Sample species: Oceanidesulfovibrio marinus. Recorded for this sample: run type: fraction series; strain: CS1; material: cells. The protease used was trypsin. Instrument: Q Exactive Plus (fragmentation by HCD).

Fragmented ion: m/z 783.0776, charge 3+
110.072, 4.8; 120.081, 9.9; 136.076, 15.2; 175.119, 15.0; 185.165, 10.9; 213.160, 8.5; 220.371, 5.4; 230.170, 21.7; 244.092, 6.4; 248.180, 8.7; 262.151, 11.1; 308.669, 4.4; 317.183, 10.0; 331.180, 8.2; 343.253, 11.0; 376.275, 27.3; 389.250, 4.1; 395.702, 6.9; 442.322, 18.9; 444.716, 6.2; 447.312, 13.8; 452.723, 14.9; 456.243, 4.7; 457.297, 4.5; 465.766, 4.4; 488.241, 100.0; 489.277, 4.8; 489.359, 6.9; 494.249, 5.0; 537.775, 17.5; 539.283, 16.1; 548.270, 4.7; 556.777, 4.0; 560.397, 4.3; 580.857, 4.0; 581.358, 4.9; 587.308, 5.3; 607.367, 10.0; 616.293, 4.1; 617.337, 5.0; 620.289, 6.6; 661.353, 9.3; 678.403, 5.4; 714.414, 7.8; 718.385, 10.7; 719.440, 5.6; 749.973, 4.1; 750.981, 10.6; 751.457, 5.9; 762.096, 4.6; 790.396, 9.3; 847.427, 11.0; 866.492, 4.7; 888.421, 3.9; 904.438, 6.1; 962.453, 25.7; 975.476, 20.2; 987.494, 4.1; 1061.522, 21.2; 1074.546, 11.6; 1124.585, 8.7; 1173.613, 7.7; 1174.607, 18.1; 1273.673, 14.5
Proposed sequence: [+229.1629]-GM[+15.9949]NIENAVVIVDETQNLSR (0.99)
Error: +2.5 ppm
Matched intensity: 33%
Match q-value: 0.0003
Organism: Oceanidesulfovibrio marinus
Neutral mass: 2346.211 Da
Order taken from the database: G1-N3, N16-L17
Marked peaks: 175.119 [y1 +R], 262.151 [y2 +S], 489.277 [y4 +NL], 617.337 [y5 +Q], 718.385 [y6 +T], 847.427 [y7 +E], 962.453 [y8 +D], 1061.522 [y9 +V], 1174.607 [y10 +I], 1273.673 [y11 +V], 548.270 [b3 +[+229.1629]-GM[+15.9949]N], 661.353 [b4 +I], 790.396 [b5 +E], 904.438 [b6 +N], 975.476 [b7 +A], 1074.546 [b8 +V], 1173.613 [b9 +V], 230.170 [whole tag]